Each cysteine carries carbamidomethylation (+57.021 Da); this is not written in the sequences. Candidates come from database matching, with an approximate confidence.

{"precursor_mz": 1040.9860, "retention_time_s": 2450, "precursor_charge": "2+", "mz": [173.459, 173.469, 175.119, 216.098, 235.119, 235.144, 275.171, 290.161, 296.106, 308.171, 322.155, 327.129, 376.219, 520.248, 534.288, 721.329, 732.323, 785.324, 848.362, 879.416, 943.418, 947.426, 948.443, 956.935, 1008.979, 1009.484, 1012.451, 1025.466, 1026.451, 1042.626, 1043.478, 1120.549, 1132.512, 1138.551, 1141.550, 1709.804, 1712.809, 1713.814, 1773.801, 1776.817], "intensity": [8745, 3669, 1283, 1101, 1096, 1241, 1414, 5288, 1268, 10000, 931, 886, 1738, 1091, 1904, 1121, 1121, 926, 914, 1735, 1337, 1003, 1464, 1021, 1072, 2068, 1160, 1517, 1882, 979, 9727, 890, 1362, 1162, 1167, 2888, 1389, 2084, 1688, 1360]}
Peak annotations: [(275.171, "y(3) +GAK"), (376.219, "y(4) +T"), (534.288, "y(6) +SA"), (943.418, "y(9) +FM[Oxidation]D"), (1141.550, "y(11) +VV"), (1773.801, "y(16)"), (308.171, "b(3) +GIH"), (520.248, "b(5) +PD"), (1138.551, "b(10)"), (879.416, "y(9)-CH4SO"), (1025.466, "y(10)-NH3"), (1709.804, "y(16)-CH4SO"), (947.426, "y(17)-NH3^2"), (290.161, "b(3)-H2O"), (1120.549, "b(10)-H2O"), (1008.979, "p-CH4SO^2"), (732.323, "internal PDYQEV"), (1009.484, "p-CH4SO^2 13C")]
Putative IDs:
1) GIHPDYQEVVFM[Oxidation]DSATGAK | fairly high
Theoretical neutral mass: 2079.9572 Da | Explained intensity: 46% | Backbone bonds with an ion: 7 of 18 | Order not shown by the fragments: G1-H3, P4-D5, Y6-E8, F11-D13, S14-A15, G17-K19

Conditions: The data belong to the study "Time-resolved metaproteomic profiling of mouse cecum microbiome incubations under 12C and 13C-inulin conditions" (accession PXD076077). The proteins underwent trypsin digestion. How were the spectra acquired? On Orbitrap Fusion, using HCD.